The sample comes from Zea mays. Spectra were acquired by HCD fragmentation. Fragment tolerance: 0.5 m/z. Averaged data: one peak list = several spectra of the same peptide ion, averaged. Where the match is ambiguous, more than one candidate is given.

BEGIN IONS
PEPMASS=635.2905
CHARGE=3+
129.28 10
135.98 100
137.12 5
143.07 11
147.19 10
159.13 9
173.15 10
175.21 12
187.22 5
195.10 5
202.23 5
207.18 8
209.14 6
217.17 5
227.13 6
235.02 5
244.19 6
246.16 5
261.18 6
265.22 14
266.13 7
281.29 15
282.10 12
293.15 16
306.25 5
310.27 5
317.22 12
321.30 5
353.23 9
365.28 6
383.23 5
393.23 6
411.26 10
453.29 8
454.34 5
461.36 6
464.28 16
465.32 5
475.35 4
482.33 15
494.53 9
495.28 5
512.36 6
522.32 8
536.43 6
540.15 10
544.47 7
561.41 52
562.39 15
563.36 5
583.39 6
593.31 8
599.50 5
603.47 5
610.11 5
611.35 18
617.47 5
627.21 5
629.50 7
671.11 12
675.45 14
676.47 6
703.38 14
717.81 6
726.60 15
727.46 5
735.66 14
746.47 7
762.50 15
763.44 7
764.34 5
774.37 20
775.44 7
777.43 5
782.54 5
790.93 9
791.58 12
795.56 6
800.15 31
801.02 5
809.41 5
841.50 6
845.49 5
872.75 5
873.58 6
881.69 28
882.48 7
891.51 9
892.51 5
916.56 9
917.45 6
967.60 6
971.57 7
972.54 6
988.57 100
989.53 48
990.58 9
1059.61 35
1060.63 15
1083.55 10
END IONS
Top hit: AAYEESGHAPESNPFAAR
ID confidence: near certain
PTMs: none | Chemical formula: C82H118N24O29 | Explained intensity: 56% | Bonds covered: 14 of 17 | Stretches of unproven order: S6-H8
Fragment assignments: 135.98: imm. Y | 143.07: b2 | 159.13: y3++ | 175.21: y1 | 246.16: y2 | 281.29: y5++ | 306.25: b3 | 317.22: y3 | 464.28: y4 | 465.32: y4 M+1 | 561.41: y5 | 562.39: y5 M+1 | 671.11: y13++ | 675.45: y6 | 676.47: y6 M+1 | 726.60: y14-H2O++ | 735.66: y14++ | 762.50: y7 | 763.44: y7 M+1 | 790.93: y15-H2O++ | 800.15: y15++ | 845.49: b8 | 881.69: y16++ | 891.51: y8 | 892.51: y8 M+1 | 916.56: b9 | 917.45: b9 M+1 | 988.57: y9 | 989.53: y9 M+1 | 1059.61: y10 | 1060.63: y10 M+1